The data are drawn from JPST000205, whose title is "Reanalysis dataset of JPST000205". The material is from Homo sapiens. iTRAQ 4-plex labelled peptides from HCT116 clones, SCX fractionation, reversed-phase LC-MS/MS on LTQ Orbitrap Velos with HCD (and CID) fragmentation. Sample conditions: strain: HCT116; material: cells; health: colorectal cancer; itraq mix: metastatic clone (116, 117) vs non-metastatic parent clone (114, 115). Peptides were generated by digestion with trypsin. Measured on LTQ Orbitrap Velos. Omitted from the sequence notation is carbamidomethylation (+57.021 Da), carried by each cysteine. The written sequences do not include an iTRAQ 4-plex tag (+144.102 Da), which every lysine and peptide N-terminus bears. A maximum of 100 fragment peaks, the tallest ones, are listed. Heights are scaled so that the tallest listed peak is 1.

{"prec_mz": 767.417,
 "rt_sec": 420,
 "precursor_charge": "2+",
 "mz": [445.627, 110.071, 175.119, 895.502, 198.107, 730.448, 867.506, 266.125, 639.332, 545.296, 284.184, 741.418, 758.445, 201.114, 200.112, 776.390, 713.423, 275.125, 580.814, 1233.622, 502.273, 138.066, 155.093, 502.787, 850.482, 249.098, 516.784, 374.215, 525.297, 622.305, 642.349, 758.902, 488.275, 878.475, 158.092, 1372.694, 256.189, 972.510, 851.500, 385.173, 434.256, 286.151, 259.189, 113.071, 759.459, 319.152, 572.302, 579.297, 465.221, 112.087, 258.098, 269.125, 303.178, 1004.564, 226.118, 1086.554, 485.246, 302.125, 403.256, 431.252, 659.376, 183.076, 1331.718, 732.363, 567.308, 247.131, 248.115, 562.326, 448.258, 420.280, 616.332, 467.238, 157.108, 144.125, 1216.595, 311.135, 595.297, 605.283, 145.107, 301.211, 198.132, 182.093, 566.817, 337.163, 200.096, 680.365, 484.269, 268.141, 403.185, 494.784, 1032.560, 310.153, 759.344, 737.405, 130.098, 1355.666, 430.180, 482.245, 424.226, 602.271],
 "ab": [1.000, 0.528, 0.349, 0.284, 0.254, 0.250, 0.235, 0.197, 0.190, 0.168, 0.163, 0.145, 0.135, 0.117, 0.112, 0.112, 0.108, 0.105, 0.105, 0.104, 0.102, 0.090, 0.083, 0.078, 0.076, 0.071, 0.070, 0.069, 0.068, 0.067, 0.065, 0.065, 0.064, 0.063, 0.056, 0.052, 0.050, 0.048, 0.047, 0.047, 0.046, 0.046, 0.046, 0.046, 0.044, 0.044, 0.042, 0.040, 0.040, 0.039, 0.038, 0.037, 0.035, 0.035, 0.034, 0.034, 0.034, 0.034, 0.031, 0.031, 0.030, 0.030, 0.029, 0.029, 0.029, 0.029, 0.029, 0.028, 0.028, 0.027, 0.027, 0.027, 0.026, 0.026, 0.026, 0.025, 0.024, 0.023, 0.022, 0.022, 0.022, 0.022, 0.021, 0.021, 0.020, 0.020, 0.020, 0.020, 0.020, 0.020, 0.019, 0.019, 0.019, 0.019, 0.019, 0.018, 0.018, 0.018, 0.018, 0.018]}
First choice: RFGGPVHHQAQR
Chance of being right: 0.99
Modified residues: only the fixed ones
Molecular formula: C64[13C]3H104N25[15N]O16
Calculated monoisotopic mass: 1532.8195 Da
Intensity explained: 55%
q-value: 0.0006
Species: Homo sapiens
Labelled peaks: 110.071 [imm H]; 175.119 [y1]; 895.502 [b7]; 730.448 [a6]; 867.506 [a7]; 266.125 [internal HQ]; 639.332 [y5]; 545.296 [b4-NH3]; 741.418 [b6-NH3]; 758.445 [b6]; 776.390 [y6]; 275.125 [internal HH]; 580.814 [b9^2+]; 1233.622 [y11]; 502.273 [y4]; 516.784 [b8^2+]; 374.215 [y3]; 622.305 [y5-NH3]; 642.349 [b5-NH3]; 758.902 [p-NH3^2+]; 488.275 [b3-NH3]; 878.475 [b7-NH3]; 158.092 [y1-NH3]; 972.510 [y8]; 286.151 [y2-NH3]; 572.302 [b9-NH3^2+]; 465.221 [internal HQAQ]; 112.087 [imm R-NH3]; 303.178 [y2]; 1004.564 [a8]; 1086.554 [y10]; 485.246 [y4-NH3]; 431.252 [b2-NH3]; 659.376 [b5]; 247.131 [internal HH-CO]; 562.326 [b4]; 448.258 [b7^2+]; 420.280 [a2]; 616.332 [b10^2+]; 157.108 [y1-H2O]; 1216.595 [y11-NH3]; 301.211 [b1]; 337.163 [internal HQA]; 680.365 [b11^2+]; 403.185 [internal HHQ]; 1032.560 [b8]